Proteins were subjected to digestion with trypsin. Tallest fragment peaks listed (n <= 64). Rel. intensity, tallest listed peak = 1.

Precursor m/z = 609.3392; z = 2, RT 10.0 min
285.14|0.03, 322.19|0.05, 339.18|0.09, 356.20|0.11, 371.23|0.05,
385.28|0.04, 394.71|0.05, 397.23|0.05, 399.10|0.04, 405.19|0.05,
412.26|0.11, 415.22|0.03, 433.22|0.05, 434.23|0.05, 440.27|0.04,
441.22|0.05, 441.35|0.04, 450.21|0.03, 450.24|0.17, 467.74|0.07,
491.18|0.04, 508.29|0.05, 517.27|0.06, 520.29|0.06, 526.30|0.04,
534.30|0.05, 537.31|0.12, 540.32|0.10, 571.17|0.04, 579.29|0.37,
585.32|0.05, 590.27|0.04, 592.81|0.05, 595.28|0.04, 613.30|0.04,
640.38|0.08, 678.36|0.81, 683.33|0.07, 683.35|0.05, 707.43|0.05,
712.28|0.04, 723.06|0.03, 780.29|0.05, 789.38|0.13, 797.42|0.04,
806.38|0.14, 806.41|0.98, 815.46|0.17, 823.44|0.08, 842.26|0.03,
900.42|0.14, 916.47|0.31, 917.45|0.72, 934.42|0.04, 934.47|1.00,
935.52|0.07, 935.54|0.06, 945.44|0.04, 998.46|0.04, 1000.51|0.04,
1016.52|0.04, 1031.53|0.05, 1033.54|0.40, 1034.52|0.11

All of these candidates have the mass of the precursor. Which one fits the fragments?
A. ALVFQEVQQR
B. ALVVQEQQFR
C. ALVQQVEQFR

It is C, ALVQQVEQFR. Compare the matched b and y ions: 4 for A, 5 for B and 10 for C.

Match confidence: very high, 99%
What each peak is: y3 = 450.24, y4 = 579.29, y5 = 678.36, y6 = 806.41, y7 = 934.47, y7(2+) = 467.74, y8 = 1033.54, y8(2+) = 517.27, b4 = 412.26, b5 = 540.32, y3-17 = 433.22, y6-17 = 789.38, y6-18(2+) = 394.71, y7-18 = 916.47, y7-17 = 917.45, y8-17 = 1016.52, int. VQQ = 356.20